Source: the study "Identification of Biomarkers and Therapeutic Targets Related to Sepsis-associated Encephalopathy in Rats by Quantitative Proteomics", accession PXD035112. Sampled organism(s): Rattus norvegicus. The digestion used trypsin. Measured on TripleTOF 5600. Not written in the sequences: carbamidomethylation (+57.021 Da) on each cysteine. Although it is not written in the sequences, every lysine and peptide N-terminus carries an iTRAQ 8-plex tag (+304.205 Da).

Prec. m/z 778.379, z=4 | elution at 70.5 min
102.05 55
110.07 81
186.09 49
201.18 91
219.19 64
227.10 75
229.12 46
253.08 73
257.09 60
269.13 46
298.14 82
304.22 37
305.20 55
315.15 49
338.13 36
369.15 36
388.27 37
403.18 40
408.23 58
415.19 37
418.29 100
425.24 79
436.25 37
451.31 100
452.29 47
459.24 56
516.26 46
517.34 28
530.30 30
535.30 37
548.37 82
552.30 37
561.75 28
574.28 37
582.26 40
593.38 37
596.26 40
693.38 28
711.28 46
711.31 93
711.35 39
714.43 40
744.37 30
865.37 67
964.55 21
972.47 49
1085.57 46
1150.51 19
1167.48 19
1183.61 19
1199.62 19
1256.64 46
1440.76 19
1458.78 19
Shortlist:
1) MCDPGMTAFEPEALGNLVEGLDFHR (90%)
Molecular formula: C128[13C]7H208N35[15N]O42S3
Monoisotopic mass: 3109.4614 Da
Bonds covered: 11 of 24
Species: Rattus norvegicus
Order not fixed by the main ion series: C2-D3, P4-G5, M6-E12, A13-L14, V18-E19, G20-L21, F23-R25
Labelled peaks: [(102.05, "imm. E"), (110.07, "imm. H"), (298.14, "int(PEA)"), (436.25, "b1"), (459.24, "y3"), (574.28, "y4"), (711.31, "b3"), (744.37, "y6"), (865.37, "b5"), (972.47, "y8"), (1085.57, "y9"), (1150.51, "b8-H2O"), (1199.62, "y10"), (1256.64, "y11"), (1440.76, "y13")]